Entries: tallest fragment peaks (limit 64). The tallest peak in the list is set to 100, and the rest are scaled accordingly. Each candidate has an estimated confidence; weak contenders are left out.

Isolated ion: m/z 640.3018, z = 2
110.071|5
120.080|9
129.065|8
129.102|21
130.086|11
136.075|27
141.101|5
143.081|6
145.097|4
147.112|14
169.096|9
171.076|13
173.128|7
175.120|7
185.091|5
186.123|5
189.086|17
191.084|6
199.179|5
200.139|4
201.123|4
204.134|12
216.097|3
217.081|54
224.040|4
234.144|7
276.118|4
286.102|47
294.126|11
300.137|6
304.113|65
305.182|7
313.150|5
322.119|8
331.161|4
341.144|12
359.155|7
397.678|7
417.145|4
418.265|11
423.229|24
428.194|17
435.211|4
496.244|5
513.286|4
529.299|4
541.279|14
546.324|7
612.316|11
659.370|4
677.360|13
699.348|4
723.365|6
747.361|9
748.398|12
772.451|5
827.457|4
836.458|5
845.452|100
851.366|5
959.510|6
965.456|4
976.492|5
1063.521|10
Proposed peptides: {"TDSMPAMQLASK": "99%"}
Chemical formula: C52H90N14O19S2
Theoretical neutral mass: 1278.5948 Da
Precursor error: -4.5 ppm
Matched intensity: 66%
Backbone bonds with an ion: 10 of 11
Protein match: Probable JmjC domain-containing histone demethylation protein 2C (JMJD1C, Q15652)
Protein positions: 1315-1326
Taxon: Homo sapiens
Observed mass: 1278.589 Da
Ion assignments: 129.102 y1-H2O; 130.086 y1-NH3; 141.101 internal PA-CO; 147.112 y1; 169.096 internal PA; 189.086 a2; 217.081 b2; 234.144 y2; 276.118 a3; 286.102 b3-H2O; 300.137 internal MPA; 304.113 b3; 305.182 y3; 417.145 b4-H2O; 418.265 y4; 423.229 y8^2; 428.194 internal PAMQ; 529.299 y5-NH3; 541.279 internal PAMQL; 546.324 y5; 612.316 internal PAMQLA; 677.360 y6; 748.398 y7; 845.452 y8; 976.492 y9; 1063.521 y10

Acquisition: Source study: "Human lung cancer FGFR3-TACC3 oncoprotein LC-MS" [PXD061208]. This sample is of Homo sapiens origin. Sample details: strain: A549; material: cell lysate immunoprecipitate; genotype: FGFR3 overexpression; extract: anti-FLAG immunoprecipitation. Peptides were produced with trypsin as the protease. Note that the data were acquired on Orbitrap Exploris 480 with HCD fragmentation.